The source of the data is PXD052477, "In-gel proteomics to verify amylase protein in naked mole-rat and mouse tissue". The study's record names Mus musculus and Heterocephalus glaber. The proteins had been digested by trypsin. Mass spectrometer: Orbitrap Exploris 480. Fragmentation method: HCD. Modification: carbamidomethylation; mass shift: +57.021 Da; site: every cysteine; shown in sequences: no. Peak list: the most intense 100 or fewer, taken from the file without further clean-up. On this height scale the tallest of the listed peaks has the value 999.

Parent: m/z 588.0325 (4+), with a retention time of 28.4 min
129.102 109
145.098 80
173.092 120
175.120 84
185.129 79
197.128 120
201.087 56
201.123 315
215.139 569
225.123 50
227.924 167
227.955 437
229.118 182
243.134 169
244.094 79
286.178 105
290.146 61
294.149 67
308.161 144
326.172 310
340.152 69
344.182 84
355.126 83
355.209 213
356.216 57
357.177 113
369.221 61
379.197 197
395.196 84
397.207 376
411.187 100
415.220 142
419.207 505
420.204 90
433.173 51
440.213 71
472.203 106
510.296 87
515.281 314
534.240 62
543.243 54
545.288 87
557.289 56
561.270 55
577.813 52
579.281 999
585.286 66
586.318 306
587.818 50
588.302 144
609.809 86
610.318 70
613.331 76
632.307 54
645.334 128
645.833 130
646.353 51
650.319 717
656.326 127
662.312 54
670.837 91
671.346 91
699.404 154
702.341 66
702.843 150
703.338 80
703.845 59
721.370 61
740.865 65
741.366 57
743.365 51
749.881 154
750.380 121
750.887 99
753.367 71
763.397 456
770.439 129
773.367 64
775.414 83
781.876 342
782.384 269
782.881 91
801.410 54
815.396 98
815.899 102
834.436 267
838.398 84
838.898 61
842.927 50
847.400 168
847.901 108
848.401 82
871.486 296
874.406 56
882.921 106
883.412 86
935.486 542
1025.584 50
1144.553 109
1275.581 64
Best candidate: VEQDLAMGTDAEGEKIKDPM[Oxidation]R - firm, 99%
Molecular formula: C96H161N27O37S2
Error: +0.9 ppm
Intensity explained: 33%
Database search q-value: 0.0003
Measured neutral mass: 2348.101 Da
Interpreted peaks: 419.207: y3 | 781.876: y14++ | 201.123: a2 | 782.384: y14++ M+1 | 355.209: y3-CH4SO | 229.118: b2 | 847.400: y15++ | 749.881: y14-CH4SO++ | 702.843: y12++ | 645.833: y11++ M+1 | 645.334: y11++ | 656.326: b6 | 750.380: y14-CH4SO++ M+1 | 357.177: b3 | 847.901: y15++ M+1 | 882.921: y16++ | 472.203: b4 | 815.899: y15-CH4SO++ M+1 | 750.887: y14-CH4SO++ M+2 | 815.396: y15-CH4SO++ | 782.881: y14++ M+2 | 545.288: y9++ | 609.809: y10++ | 175.120: y1 | 838.398: y15-H2O++ | 775.414: y6 | 848.401: y15++ M+2 | 613.331: y11-CH4SO++ | 753.367: y13++ | 340.152: b3-NH3 | 585.286: b5 | 773.367: y14-NH3++ | 534.240: y4 | 721.370: y13-CH4SO++ | 838.898: y15-H2O++ M+1 | 356.216: y3-CH4SO M+1 | 874.406: y16-NH3++ | 577.813: y10-CH4SO++